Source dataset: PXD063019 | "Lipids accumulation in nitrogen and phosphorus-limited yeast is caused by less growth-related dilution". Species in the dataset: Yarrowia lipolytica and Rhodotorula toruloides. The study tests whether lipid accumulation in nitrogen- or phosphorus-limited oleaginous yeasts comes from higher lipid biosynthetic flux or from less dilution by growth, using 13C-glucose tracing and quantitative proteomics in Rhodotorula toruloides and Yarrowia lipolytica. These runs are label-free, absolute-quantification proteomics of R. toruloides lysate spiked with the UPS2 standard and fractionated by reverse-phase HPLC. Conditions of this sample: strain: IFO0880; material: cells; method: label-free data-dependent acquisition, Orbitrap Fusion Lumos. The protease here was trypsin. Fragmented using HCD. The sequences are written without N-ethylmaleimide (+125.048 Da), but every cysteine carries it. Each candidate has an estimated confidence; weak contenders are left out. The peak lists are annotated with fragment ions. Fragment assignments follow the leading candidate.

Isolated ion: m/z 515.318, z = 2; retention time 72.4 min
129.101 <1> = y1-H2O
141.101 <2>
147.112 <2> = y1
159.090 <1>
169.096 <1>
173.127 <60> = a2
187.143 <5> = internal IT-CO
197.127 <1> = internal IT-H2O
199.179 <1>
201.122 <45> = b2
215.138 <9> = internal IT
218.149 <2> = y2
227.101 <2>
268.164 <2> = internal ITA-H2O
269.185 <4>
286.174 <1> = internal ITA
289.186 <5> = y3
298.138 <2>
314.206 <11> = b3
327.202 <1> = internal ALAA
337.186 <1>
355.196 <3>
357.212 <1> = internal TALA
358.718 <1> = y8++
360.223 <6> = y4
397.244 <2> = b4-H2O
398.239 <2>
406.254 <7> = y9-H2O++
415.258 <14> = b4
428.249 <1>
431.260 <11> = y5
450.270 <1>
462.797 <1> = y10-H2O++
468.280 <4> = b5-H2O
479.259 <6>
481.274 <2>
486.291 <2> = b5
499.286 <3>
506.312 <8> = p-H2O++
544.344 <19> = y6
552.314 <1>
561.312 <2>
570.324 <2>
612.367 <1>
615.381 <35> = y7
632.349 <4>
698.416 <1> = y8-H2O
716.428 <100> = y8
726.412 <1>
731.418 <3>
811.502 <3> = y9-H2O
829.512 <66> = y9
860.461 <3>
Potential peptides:
#1 SLITALAAAAK, 99%
PTMs: none
Explained intensity: 89%
Backbone bonds with an ion: 9 of 10
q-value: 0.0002
Observed mass: 1028.621 Da
Residues the ladder does not order: S1-L2